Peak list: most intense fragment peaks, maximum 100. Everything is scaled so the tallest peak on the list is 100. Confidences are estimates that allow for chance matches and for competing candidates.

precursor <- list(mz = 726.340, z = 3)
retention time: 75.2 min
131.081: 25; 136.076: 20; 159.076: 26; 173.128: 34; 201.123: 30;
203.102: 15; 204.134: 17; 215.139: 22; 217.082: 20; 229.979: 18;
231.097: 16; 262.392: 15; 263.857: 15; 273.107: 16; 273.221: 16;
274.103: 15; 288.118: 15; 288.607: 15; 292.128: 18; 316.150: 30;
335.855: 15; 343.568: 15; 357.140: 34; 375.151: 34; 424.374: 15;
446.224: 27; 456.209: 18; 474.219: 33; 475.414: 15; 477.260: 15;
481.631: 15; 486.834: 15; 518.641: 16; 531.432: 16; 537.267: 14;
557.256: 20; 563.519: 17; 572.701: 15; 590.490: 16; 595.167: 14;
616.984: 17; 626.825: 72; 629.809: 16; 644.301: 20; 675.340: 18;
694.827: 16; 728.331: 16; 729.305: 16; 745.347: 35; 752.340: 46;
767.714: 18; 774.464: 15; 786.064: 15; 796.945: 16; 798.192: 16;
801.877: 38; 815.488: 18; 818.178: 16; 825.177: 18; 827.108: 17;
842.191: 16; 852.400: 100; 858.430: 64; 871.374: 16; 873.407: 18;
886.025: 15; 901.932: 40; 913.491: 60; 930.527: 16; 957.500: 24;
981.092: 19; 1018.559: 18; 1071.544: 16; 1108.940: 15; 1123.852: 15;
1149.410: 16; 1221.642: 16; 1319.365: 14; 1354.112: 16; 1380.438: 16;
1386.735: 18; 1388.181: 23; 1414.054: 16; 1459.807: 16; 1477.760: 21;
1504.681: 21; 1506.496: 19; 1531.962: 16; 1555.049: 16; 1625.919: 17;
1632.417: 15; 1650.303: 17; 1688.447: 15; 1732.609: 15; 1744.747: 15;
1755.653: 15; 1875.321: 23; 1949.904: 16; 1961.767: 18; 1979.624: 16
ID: TGSEVTVDMDANVLTDHSTGK
Certainty: 0.99
PTMs: none
Monoisotopic mass: 2175.9954 Da
Explained intensity: 32%
Bonds covered: 12 of 20
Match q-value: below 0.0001
Neutral mass: 2175.998 Da
Ion assignments: 204.134 = y_2+; 644.301 = y_6+; 745.347 = y_7+; 858.430 = y_8+; 957.500 = y_9+; 1071.544 = y_10+; 694.827 = y_13++; 752.340 = y_14++; 801.877 = y_15++; 852.400 = y_16++; 901.932 = y_17++; 159.076 = b_2+; 375.151 = b_4+; 474.219 = b_5+; 357.140 = b_4-H2O+; 456.209 = b_5-H2O+; 557.256 = b_6-H2O+; 131.081 = a_2+; 446.224 = a_5+; 274.103 = GSE internal; 316.150 = SEV internal

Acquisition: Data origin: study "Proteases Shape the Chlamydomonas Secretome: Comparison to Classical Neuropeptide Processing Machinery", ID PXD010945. The biological source of the sample is Chlamydomonas reinhardtii. Conditions of this sample: material: soluble secretome of mating gametes; extract: SDS-PAGE gel slice, tryptic digest. Protease: trypsin. Source instrument: Orbitrap Fusion.